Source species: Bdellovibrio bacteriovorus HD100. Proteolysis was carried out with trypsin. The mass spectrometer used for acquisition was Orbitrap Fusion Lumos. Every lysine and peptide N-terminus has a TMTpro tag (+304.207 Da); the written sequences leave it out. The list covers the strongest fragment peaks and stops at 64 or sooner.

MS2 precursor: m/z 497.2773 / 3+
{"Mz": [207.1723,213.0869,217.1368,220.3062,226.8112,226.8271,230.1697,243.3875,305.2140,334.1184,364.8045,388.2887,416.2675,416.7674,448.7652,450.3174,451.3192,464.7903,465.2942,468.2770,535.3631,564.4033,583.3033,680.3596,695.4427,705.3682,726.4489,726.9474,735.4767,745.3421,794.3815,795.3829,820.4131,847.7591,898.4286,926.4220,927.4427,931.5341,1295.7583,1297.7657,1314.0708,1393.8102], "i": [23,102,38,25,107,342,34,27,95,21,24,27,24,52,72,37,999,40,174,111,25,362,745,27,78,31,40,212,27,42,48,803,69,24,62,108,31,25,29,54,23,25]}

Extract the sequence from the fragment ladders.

With a charge of 3+, the precursor at m/z 497.2773 amounts to 1488.810 Da as a neutral molecule.

We read the y series from the C-terminus, starting from water plus a proton (19.018):
y1 451.3192: +432.3014 = K(+304.21)
y2 564.4033: +113.0841 = L/I
y3 695.4427: +131.0394 = M
Difference between MH+ and the last y ion: 794.37 = residues left unassigned

From the N-terminus, the b series, with one proton (1.007) as its origin:
b1 468.2770: +467.2697 = Y with the terminal +304.21
b2 583.3033: +115.0263 = D
b3 680.3596: +97.0563 = P
b4 795.3829: +115.0233 = D
b5 926.4220: +131.0391 = M
What remains between the final b ion and the whole peptide (MH+, less water)? 545.38 = perhaps K(+304.21) + L/I (order unknown)

It matches YDPDMLK, which is 1488.814 Da by calculation. The mass differences alone cannot distinguish L from I.

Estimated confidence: confident, 99%
Identified fragments: y1 +K at 451.3192, y2 +L at 564.4033, y3 +M at 695.4427, b1 +Y at 468.2770, b2 +D at 583.3033, b3 +P at 680.3596, b4 +D at 795.3829, b5 +M at 926.4220, a5 at 898.4286, int. DP at 213.0869, cleaved tag at 305.2140